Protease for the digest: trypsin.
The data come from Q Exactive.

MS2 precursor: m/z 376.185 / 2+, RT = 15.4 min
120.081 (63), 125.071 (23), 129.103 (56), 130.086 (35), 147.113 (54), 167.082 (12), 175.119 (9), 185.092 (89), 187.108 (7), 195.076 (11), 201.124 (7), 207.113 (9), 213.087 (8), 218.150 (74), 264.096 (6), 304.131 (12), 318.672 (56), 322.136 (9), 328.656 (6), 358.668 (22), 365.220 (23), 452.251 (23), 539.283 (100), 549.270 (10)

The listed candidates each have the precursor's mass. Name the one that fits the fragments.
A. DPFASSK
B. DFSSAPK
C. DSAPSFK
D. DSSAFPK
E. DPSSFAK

E. The b and y ions that match come to 4 for A, 2 for B, 2 for C, 2 for D and 7 for E.

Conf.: 99%
Matched peaks:
immonium F 120.081
y1-H2O 129.103
y1-NH3 130.086
y1 147.113
a2 185.092
b2-H2O 195.076
y2-NH3 201.124
b2 213.087
y2 218.150
y6 2+ 318.672
y3 365.220
y4 452.251
y5 539.283